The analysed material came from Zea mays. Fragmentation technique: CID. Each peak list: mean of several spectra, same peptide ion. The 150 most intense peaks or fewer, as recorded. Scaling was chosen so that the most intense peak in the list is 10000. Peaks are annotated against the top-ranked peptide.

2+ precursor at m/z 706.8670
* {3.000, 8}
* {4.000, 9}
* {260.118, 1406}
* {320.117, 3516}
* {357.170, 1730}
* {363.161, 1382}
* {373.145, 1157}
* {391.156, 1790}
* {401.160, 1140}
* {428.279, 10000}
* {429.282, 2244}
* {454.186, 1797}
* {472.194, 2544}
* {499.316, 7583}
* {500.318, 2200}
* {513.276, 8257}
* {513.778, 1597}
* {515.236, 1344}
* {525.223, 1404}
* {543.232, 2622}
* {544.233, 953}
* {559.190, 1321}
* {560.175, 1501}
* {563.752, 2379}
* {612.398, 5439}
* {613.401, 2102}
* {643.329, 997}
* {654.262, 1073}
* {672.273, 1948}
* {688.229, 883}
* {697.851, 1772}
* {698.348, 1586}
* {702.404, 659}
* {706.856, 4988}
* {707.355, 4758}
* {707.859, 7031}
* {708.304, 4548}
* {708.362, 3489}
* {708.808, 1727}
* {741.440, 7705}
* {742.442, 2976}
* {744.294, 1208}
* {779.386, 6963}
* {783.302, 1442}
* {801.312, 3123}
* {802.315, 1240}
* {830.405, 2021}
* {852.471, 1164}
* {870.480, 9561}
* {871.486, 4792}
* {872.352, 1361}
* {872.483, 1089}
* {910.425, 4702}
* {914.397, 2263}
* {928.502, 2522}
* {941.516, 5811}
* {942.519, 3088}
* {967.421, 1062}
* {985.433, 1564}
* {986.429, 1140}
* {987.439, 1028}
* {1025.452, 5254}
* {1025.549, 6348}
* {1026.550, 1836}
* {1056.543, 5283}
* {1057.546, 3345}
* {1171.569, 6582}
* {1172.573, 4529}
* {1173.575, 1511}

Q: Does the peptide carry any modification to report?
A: No, nothing to report.

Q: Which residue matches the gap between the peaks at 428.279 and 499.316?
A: Here the gap is 71.037, a match for alanine (A) with its residue mass of 71.037.

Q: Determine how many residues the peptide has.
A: Residues: 14.

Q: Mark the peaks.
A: y4 at 428.279; y5 +A at 499.316; y6 +I at 612.398; y7 +E at 741.440; y8 +E at 870.480; y9 +A at 941.516; y10 +D at 1056.543; y11 +D at 1171.569; b4 at 357.170; b5 +D at 472.194; b6 +A at 543.232; b7 +E at 672.273; b8 +E at 801.312; b9 +I at 914.397; b10 +A at 985.433; y8-H2O at 852.471; b5-H2O at 454.186; b6-H2O at 525.223; b7-H2O at 654.262; b8-H2O at 783.302; b10-H2O at 967.421; a6 at 515.236; prec-H2O++ at 697.851; prec++ at 706.856; int(GIDD) at 401.160; y4 isotope at 429.282; y5 isotope at 500.318; b6 isotope at 544.233; y6 isotope at 613.401; prec-H2O++ isotope at 698.348; prec++ isotope at 707.355; prec++ 2nd isotope at 707.859; prec++ 3rd isotope at 708.362; y7 isotope at 742.442; b8 isotope at 802.315; y8 isotope at 871.486; y8 2nd isotope at 872.483; y9 isotope at 942.519; b10 isotope at 986.429; b10 2nd isotope at 987.439; y10 isotope at 1057.546; y11 isotope at 1172.573; y11 2nd isotope at 1173.575

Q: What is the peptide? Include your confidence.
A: AGIDDAEEIAPLAK
Posterior probability: 0.99

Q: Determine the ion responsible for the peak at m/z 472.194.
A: Assignment for m/z 472.194: b5, i.e. the first 5 residues (AGIDD), charge 1+.

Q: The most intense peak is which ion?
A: m/z 428.279 is assigned as y4, that is, the last 4 residues (PLAK), charge 1+.

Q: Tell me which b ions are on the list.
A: b4, b5, b6, b7, b8, b9 and b10.

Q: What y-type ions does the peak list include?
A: y4, y5, y6, y7, y8, y9, y10 and y11.